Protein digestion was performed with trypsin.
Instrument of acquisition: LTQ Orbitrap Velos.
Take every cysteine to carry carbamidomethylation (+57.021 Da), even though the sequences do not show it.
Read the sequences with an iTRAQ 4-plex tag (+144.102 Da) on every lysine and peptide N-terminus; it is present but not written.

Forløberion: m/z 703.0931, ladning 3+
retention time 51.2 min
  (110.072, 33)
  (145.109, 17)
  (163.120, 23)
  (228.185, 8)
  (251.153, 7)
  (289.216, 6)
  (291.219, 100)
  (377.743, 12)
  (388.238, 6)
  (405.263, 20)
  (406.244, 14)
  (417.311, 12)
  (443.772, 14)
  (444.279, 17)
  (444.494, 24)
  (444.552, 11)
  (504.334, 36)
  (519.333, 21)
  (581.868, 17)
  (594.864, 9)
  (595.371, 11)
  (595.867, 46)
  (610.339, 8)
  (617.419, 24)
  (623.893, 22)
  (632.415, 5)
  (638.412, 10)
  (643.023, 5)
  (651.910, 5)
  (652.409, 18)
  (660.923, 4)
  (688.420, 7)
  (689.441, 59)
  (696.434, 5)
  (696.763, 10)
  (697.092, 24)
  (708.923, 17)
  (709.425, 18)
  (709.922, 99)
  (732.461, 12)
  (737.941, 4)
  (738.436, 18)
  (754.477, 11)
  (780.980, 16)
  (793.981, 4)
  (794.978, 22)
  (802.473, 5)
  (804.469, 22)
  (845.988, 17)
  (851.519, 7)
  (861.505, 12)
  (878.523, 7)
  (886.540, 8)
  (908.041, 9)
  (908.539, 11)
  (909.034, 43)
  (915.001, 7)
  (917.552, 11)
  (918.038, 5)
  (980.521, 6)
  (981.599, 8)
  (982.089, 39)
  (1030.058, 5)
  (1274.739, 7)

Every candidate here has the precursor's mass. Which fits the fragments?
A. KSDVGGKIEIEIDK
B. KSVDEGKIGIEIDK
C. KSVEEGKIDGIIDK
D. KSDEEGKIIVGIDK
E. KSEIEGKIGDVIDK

The peptide is KSVEEGKIDGIIDK (C). Matched b and y ion counts: 11 for A, 10 for B, 20 for C, 10 for D and 11 for E.

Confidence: fairly high, 90%
Peak labels: {"291.219": "y1", "388.238": "y2-H2O", "406.244": "y2", "417.311": "b1", "519.333": "y3", "595.867": "b7^2+", "623.893": "y9^2+", "632.415": "y4", "652.409": "b8^2+", "688.420": "y10^2+", "689.441": "y5", "697.092": "precursor-H2O^3+", "709.922": "b9^2+", "732.461": "b4", "738.436": "b10^2+", "794.978": "b11^2+", "802.473": "y12^2+", "804.469": "y6", "845.988": "y13^2+", "851.519": "b12^2+", "861.505": "b5", "909.034": "b13^2+", "917.552": "y7"}